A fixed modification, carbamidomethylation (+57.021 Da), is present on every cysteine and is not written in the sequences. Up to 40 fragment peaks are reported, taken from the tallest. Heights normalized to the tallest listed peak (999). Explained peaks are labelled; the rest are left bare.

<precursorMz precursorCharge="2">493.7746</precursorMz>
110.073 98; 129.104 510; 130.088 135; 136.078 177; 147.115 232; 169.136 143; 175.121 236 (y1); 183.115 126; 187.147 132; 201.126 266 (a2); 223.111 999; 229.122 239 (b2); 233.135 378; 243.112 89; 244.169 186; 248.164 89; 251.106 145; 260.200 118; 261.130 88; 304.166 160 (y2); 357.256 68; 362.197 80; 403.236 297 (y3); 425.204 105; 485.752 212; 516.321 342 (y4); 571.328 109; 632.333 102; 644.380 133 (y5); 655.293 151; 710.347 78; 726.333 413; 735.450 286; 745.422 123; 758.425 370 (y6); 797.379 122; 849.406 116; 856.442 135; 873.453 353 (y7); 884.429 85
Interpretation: LDNQLVER (firm, 99%)
Modified residues: none; Elemental formula: C41H71N13O15; Matched intensity: 29%; Bond coverage: 7 of 7; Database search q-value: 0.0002; Protein: LacI family DNA-binding transcriptional regulator (RAK27_02510, A0AAW9K2I6); Residues: 311-318; Residues the ladder does not order: none

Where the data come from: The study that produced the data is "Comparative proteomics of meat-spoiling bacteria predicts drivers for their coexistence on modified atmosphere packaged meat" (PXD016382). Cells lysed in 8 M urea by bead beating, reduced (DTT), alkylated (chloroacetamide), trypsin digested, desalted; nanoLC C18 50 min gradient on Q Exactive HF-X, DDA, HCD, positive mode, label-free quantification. The sample: material: bacterial cells; medium: meat simulation medium; time: exponential growth phase. Enzyme used for proteolysis: trypsin. Data were collected with HCD fragmentation on Q Exactive HF-X.